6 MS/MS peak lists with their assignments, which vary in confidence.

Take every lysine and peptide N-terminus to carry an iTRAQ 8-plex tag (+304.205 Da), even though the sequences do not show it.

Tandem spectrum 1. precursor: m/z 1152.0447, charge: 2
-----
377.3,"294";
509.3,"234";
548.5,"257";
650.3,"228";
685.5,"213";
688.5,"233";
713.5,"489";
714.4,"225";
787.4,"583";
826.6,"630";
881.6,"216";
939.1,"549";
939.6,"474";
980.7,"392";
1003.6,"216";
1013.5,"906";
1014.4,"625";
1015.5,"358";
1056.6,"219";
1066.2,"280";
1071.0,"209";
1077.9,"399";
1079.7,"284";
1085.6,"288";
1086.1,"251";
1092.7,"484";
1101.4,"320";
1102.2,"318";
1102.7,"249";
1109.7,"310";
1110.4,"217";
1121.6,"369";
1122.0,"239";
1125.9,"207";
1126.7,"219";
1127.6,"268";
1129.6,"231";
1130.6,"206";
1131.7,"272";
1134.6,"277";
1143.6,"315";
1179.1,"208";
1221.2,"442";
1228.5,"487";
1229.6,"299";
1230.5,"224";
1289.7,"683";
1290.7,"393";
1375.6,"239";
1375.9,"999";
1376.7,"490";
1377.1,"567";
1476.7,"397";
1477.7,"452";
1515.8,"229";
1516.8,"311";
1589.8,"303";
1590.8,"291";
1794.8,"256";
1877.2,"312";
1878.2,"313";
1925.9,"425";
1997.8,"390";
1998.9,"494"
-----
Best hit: GFGFITFTNPEHASDAMR at M+1 (85%) / another sequence or form (15%)
Peak labels:
-----
377.3,"294" "y3";
509.3,"234" "b2";
548.5,"257" "b3-H2O";
650.3,"228" "y6";
685.5,"213" "a4";
688.5,"233" "y12^2+";
713.5,"489" "b4";
714.4,"225" "b4 M+1";
787.4,"583" "y7";
826.6,"630" "b5";
881.6,"216" "none";
939.1,"549" "none";
939.6,"474" "none";
980.7,"392" "none";
1003.6,"216" "none";
1013.5,"906" "y9";
1014.4,"625" "y9 M+1";
1015.5,"358" "none";
1056.6,"219" "b7-H2O";
1066.2,"280" "none";
1071.0,"209" "none";
1077.9,"399" "none";
1079.7,"284" "none";
1085.6,"288" "none";
1086.1,"251" "none";
1092.7,"484" "none";
1101.4,"320" "none";
1102.2,"318" "none";
1102.7,"249" "none";
1109.7,"310" "none";
1110.4,"217" "none";
1121.6,"369" "none";
1122.0,"239" "none";
1125.9,"207" "none";
1126.7,"219" "none";
1127.6,"268" "y10";
1129.6,"231" "none";
1130.6,"206" "none";
1131.7,"272" "none";
1134.6,"277" "none";
1143.6,"315" "none";
1179.1,"208" "none";
1221.2,"442" "none";
1228.5,"487" "y11";
1229.6,"299" "y11 M+1";
1230.5,"224" "none";
1289.7,"683" "b9";
1290.7,"393" "b9 M+1";
1375.6,"239" "y12";
1375.9,"999" "none";
1376.7,"490" "none";
1377.1,"567" "none";
1476.7,"397" "y13";
1477.7,"452" "y13 M+1";
1515.8,"229" "b11";
1516.8,"311" "none";
1589.8,"303" "y14";
1590.8,"291" "y14 M+1";
1794.8,"256" "none";
1877.2,"312" "none";
1878.2,"313" "none";
1925.9,"425" "b15";
1997.8,"390" "none";
1998.9,"494" "none"
-----

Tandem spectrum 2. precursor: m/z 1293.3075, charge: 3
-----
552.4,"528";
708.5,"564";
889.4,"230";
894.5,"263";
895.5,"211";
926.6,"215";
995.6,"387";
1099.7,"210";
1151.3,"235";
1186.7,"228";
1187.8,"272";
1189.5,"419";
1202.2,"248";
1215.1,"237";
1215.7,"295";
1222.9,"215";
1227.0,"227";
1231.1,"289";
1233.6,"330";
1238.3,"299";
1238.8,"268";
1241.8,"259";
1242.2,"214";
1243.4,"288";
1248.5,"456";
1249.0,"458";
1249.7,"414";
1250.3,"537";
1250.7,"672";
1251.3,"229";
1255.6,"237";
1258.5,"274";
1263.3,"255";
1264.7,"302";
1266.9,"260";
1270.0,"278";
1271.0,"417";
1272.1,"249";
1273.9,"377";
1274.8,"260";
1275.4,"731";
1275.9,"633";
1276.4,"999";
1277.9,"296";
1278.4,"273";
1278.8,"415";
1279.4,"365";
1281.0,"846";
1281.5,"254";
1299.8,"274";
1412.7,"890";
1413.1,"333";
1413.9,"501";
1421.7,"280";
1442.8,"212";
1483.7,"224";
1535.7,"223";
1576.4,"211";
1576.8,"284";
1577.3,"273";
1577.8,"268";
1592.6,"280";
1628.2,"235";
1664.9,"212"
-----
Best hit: SGTIFDNFLITNDEAYAEEFGNETWGVTK at M+1 (50%) / SGTIFDNFLITN(deam)DEAYAEEFGNETWGVTK (30%) / another sequence or form (20%)
Peak labels, taking the likeliest candidate:
-----
552.4,"528" "y2";
708.5,"564" "y4";
889.4,"230" "none";
894.5,"263" "y5";
895.5,"211" "none";
926.6,"215" "none";
995.6,"387" "y6";
1099.7,"210" "none";
1151.3,"235" "none";
1186.7,"228" "b8";
1187.8,"272" "none";
1189.5,"419" "none";
1202.2,"248" "none";
1215.1,"237" "none";
1215.7,"295" "none";
1222.9,"215" "none";
1227.0,"227" "none";
1231.1,"289" "none";
1233.6,"330" "none";
1238.3,"299" "none";
1238.8,"268" "y8";
1241.8,"259" "none";
1242.2,"214" "none";
1243.4,"288" "none";
1248.5,"456" "none";
1249.0,"458" "none";
1249.7,"414" "none";
1250.3,"537" "none";
1250.7,"672" "none";
1251.3,"229" "none";
1255.6,"237" "none";
1258.5,"274" "none";
1263.3,"255" "none";
1264.7,"302" "none";
1266.9,"260" "none";
1270.0,"278" "none";
1271.0,"417" "none";
1272.1,"249" "none";
1273.9,"377" "none";
1274.8,"260" "none";
1275.4,"731" "none";
1275.9,"633" "none";
1276.4,"999" "none";
1277.9,"296" "none";
1278.4,"273" "none";
1278.8,"415" "none";
1279.4,"365" "none";
1281.0,"846" "none";
1281.5,"254" "none";
1299.8,"274" "b9";
1412.7,"890" "b10";
1413.1,"333" "none";
1413.9,"501" "none";
1421.7,"280" "none";
1442.8,"212" "y10";
1483.7,"224" "none";
1535.7,"223" "none";
1576.4,"211" "b25-H2O^2+";
1576.8,"284" "none";
1577.3,"273" "none";
1577.8,"268" "none";
1592.6,"280" "none";
1628.2,"235" "none";
1664.9,"212" "none"
-----

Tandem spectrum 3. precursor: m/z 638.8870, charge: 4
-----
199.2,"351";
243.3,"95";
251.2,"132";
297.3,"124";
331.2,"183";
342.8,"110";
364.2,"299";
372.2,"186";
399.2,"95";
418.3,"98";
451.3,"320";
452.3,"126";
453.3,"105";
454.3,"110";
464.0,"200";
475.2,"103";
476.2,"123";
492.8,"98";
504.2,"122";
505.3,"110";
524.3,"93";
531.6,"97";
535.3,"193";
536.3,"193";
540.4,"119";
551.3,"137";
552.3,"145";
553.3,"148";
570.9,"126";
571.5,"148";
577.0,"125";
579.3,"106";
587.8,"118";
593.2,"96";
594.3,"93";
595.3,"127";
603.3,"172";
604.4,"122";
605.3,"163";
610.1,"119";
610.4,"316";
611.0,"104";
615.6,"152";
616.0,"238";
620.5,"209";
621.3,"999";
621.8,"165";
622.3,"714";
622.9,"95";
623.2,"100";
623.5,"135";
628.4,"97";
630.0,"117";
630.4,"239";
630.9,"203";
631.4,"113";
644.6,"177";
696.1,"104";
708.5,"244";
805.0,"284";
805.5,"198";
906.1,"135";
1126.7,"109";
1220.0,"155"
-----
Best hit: LLIVSNPVDILTYVAWK (85%) / another sequence or form (15%)
Peak labels:
-----
199.2,"351" "none";
243.3,"95" "none";
251.2,"132" "none";
297.3,"124" "none";
331.2,"183" "none";
342.8,"110" "none";
364.2,"299" "none";
372.2,"186" "none";
399.2,"95" "none";
418.3,"98" "b1";
451.3,"320" "y1";
452.3,"126" "y1 M+1";
453.3,"105" "none";
454.3,"110" "none";
464.0,"200" "none";
475.2,"103" "none";
476.2,"123" "none";
492.8,"98" "none";
504.2,"122" "none";
505.3,"110" "none";
524.3,"93" "none";
531.6,"97" "b2";
535.3,"193" "none";
536.3,"193" "none";
540.4,"119" "none";
551.3,"137" "none";
552.3,"145" "none";
553.3,"148" "none";
570.9,"126" "b8^2+";
571.5,"148" "none";
577.0,"125" "none";
579.3,"106" "none";
587.8,"118" "none";
593.2,"96" "none";
594.3,"93" "none";
595.3,"127" "none";
603.3,"172" "none";
604.4,"122" "none";
605.3,"163" "none";
610.1,"119" "none";
610.4,"316" "none";
611.0,"104" "none";
615.6,"152" "none";
616.0,"238" "none";
620.5,"209" "y2-NH3";
621.3,"999" "none";
621.8,"165" "none";
622.3,"714" "none";
622.9,"95" "none";
623.2,"100" "none";
623.5,"135" "none";
628.4,"97" "b9^2+";
630.0,"117" "none";
630.4,"239" "none";
630.9,"203" "none";
631.4,"113" "none";
644.6,"177" "b3";
696.1,"104" "none";
708.5,"244" "y3";
805.0,"284" "y11^2+";
805.5,"198" "none";
906.1,"135" "none";
1126.7,"109" "none";
1220.0,"155" "none"
-----

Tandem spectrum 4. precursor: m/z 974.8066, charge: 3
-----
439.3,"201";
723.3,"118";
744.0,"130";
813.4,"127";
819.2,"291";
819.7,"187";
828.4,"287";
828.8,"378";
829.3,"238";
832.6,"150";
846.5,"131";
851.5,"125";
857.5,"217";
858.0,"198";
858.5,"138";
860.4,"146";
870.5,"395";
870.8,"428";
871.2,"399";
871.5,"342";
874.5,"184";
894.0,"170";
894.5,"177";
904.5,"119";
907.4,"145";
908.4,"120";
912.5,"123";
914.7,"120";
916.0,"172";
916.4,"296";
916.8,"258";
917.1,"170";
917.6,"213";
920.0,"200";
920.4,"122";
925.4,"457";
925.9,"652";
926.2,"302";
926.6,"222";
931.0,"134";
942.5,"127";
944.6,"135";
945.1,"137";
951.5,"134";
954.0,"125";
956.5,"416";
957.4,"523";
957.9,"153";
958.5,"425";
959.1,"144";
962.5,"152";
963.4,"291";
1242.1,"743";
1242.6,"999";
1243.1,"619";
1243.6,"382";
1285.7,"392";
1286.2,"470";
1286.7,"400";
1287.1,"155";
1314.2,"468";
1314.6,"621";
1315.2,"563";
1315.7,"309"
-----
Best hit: GVEIEGPLSAQTNWDIAHM(ox)ISGFE at M+1 (40%) / GVEIEGPLSAQTN(deam)WDIAHM(ox)ISGFE (10%) / another sequence or form (50%)
Peak labels, taking the likeliest candidate:
-----
439.3,"201" "y4";
723.3,"118" "none";
744.0,"130" "b12^2+";
813.4,"127" "none";
819.2,"291" "none";
819.7,"187" "none";
828.4,"287" "none";
828.8,"378" "none";
829.3,"238" "none";
832.6,"150" "b5";
846.5,"131" "none";
851.5,"125" "none";
857.5,"217" "none";
858.0,"198" "none";
858.5,"138" "none";
860.4,"146" "none";
870.5,"395" "none";
870.8,"428" "none";
871.2,"399" "none";
871.5,"342" "none";
874.5,"184" "none";
894.0,"170" "b14^2+";
894.5,"177" "none";
904.5,"119" "none";
907.4,"145" "y8";
908.4,"120" "none";
912.5,"123" "none";
914.7,"120" "none";
916.0,"172" "none";
916.4,"296" "none";
916.8,"258" "none";
917.1,"170" "none";
917.6,"213" "none";
920.0,"200" "none";
920.4,"122" "none";
925.4,"457" "none";
925.9,"652" "none";
926.2,"302" "none";
926.6,"222" "none";
931.0,"134" "none";
942.5,"127" "b15-H2O^2+";
944.6,"135" "none";
945.1,"137" "none";
951.5,"134" "b15^2+";
954.0,"125" "none";
956.5,"416" "none";
957.4,"523" "none";
957.9,"153" "none";
958.5,"425" "none";
959.1,"144" "none";
962.5,"152" "none";
963.4,"291" "none";
1242.1,"743" "none";
1242.6,"999" "b20^2+";
1243.1,"619" "none";
1243.6,"382" "none";
1285.7,"392" "b21^2+";
1286.2,"470" "none";
1286.7,"400" "none";
1287.1,"155" "none";
1314.2,"468" "none";
1314.6,"621" "b22^2+";
1315.2,"563" "none";
1315.7,"309" "none"
-----

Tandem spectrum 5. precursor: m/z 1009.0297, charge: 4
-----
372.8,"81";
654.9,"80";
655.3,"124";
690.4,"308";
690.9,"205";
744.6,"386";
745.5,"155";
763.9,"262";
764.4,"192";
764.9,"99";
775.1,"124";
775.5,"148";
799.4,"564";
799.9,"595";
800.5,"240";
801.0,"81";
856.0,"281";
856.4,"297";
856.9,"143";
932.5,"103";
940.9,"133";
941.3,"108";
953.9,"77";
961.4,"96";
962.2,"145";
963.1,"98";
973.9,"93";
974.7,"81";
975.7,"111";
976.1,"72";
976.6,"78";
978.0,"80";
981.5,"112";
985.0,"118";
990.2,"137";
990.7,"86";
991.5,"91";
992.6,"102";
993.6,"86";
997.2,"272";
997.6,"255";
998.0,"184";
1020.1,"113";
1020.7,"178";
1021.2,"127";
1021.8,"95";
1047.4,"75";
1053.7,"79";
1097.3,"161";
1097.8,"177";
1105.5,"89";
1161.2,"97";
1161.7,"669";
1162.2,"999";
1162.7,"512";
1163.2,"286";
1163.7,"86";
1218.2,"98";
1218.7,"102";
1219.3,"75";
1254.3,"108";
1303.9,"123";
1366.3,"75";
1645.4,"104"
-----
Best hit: GSMVGPFQEAAFALPVSGMDKPVFTDPPVK at M+1 (45%) / GSMVGPFQ(deam)EAAFALPVSGMDKPVFTDPPVK (20%) / another sequence or form (35%)
Peak labels, taking the likeliest candidate:
-----
372.8,"81" "y4^2+";
654.9,"80" "none";
655.3,"124" "none";
690.4,"308" "b11^2+";
690.9,"205" "none";
744.6,"386" "y4";
745.5,"155" "y4 M+1";
763.9,"262" "none";
764.4,"192" "none";
764.9,"99" "none";
775.1,"124" "y16^3+";
775.5,"148" "none";
799.4,"564" "b13^2+";
799.9,"595" "none";
800.5,"240" "none";
801.0,"81" "none";
856.0,"281" "none";
856.4,"297" "none";
856.9,"143" "none";
932.5,"103" "none";
940.9,"133" "none";
941.3,"108" "none";
953.9,"77" "b16^2+";
961.4,"96" "none";
962.2,"145" "none";
963.1,"98" "none";
973.9,"93" "none";
974.7,"81" "none";
975.7,"111" "y22^3+";
976.1,"72" "none";
976.6,"78" "none";
978.0,"80" "none";
981.5,"112" "none";
985.0,"118" "none";
990.2,"137" "none";
990.7,"86" "none";
991.5,"91" "y12^2+";
992.6,"102" "none";
993.6,"86" "none";
997.2,"272" "none";
997.6,"255" "b17^2+";
998.0,"184" "none";
1020.1,"113" "y13^2+";
1020.7,"178" "none";
1021.2,"127" "none";
1021.8,"95" "none";
1047.4,"75" "none";
1053.7,"79" "none";
1097.3,"161" "none";
1097.8,"177" "none";
1105.5,"89" "none";
1161.2,"97" "none";
1161.7,"669" "y16^2+";
1162.2,"999" "none";
1162.7,"512" "none";
1163.2,"286" "none";
1163.7,"86" "none";
1218.2,"98" "y17^2+";
1218.7,"102" "none";
1219.3,"75" "none";
1254.3,"108" "none";
1303.9,"123" "y9";
1366.3,"75" "none";
1645.4,"104" "none"
-----

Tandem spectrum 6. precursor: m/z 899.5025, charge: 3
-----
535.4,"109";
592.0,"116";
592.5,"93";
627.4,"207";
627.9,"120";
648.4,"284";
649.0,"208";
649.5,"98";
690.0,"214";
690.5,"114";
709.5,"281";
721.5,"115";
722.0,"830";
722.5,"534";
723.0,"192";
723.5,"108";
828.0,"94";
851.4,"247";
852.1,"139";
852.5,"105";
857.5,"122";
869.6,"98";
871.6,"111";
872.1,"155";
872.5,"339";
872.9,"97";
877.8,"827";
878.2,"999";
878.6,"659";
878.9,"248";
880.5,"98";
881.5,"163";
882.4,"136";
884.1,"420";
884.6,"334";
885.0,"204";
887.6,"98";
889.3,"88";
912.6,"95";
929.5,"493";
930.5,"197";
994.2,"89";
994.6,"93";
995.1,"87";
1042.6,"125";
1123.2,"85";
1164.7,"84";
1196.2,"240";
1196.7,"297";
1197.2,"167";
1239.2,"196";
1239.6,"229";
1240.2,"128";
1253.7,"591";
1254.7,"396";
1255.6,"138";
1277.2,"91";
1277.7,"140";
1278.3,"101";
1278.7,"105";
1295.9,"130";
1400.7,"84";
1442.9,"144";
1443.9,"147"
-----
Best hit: FKGQILM(ox)PNIGYGSNK at M+1 (85%) / another sequence or form (15%)
Peak labels:
-----
535.4,"109" "b4^2+";
592.0,"116" "b5^2+";
592.5,"93" "none";
627.4,"207" "y9^2+";
627.9,"120" "none";
648.4,"284" "b6^2+";
649.0,"208" "none";
649.5,"98" "none";
690.0,"214" "none";
690.5,"114" "none";
709.5,"281" "y4";
721.5,"115" "none";
722.0,"830" "b7^2+";
722.5,"534" "none";
723.0,"192" "none";
723.5,"108" "none";
828.0,"94" "none";
851.4,"247" "none";
852.1,"139" "none";
852.5,"105" "none";
857.5,"122" "none";
869.6,"98" "none";
871.6,"111" "none";
872.1,"155" "none";
872.5,"339" "y5";
872.9,"97" "none";
877.8,"827" "none";
878.2,"999" "y13^2+";
878.6,"659" "none";
878.9,"248" "none";
880.5,"98" "none";
881.5,"163" "none";
882.4,"136" "none";
884.1,"420" "b10^2+";
884.6,"334" "none";
885.0,"204" "none";
887.6,"98" "none";
889.3,"88" "none";
912.6,"95" "b11^2+ or y6-NH3";
929.5,"493" "y6";
930.5,"197" "y6 M+1";
994.2,"89" "b12^2+";
994.6,"93" "none";
995.1,"87" "none";
1042.6,"125" "y7";
1123.2,"85" "none";
1164.7,"84" "none";
1196.2,"240" "none";
1196.7,"297" "none";
1197.2,"167" "none";
1239.2,"196" "none";
1239.6,"229" "none";
1240.2,"128" "none";
1253.7,"591" "y9";
1254.7,"396" "y9 M+1";
1255.6,"138" "none";
1277.2,"91" "none";
1277.7,"140" "none";
1278.3,"101" "none";
1278.7,"105" "none";
1295.9,"130" "b6";
1400.7,"84" "y10";
1442.9,"144" "b7";
1443.9,"147" "b7 M+1"
-----

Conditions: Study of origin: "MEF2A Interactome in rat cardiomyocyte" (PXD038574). The biological material was derived from Rattus norvegicus. Affinity purification of Flag-tagged MEF2A from primary neonatal rat cardiomyocytes was used to define the MEF2A interactome. Sample conditions: strain: Sprague Dawley; material: primary neonatal cardiomyocytes; treatment: anti-Flag immunoprecipitation; medium: DMEM/F12 with 10% fetal bovine serum; mixed conditions: 3 Flag-MEF2A transfected and 3 non-transfected control IPs. Enzyme: trypsin. The fragmentation method was CID, and the measurements were made on Orbitrap Fusion. MS2 resolution: low (0.5 m/z tolerance).